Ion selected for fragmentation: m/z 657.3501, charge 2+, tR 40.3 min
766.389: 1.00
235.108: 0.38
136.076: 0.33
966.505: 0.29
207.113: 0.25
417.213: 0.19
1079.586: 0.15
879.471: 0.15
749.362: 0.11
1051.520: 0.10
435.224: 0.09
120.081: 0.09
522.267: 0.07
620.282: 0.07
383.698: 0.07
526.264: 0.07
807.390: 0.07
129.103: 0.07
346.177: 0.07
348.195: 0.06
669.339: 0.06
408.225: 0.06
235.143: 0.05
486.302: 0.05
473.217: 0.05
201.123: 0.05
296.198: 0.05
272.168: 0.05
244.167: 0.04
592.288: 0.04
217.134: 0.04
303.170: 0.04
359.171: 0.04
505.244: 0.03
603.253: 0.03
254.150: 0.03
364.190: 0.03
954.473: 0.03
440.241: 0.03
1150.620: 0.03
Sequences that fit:
1) YALSLPFNNFK (very strong, 99%)
PTMs: none
Calculated monoisotopic mass: 1312.6816 Da
Precursor mass error: +3.1 ppm
Share of listed intensity explained: 82%
Cleavages seen: 8 of 10
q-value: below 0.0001
Protein match: Patatin (Celly_1076, F0REV0)
Protein positions: 116-126
Species: Cellulophaga lytica
Residues whose order the peaks leave open: N9-K11
Fragment matches:
- y3, 408.225
- y4, 522.267
- y5, 669.339
- y6, 766.389
- y6++, 383.698
- y7, 879.471
- y7++, 440.241
- y8, 966.505
- y9, 1079.586
- y10, 1150.620
- b2, 235.108
- b3, 348.195
- b4, 435.224
- y1-H2O, 129.103
- y4-NH3, 505.244
- y6-NH3, 749.362
- b4-H2O, 417.213
- a2, 207.113
- internal LS, 201.123
- internal PFN, 359.171
- internal PFNN, 473.217
- internal PFNNF, 620.282
- F immonium, 120.081
- Y immonium, 136.076

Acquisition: The study's record names Cellulophaga lytica and Pseudosulfitobacter pseudonitzschiae. Conditions of this sample: material: cells from agar colonies; medium: RMAR agar (1.2% agar). The digesting enzyme was trypsin. How were the spectra acquired? On Orbitrap Exploris 480, using HCD.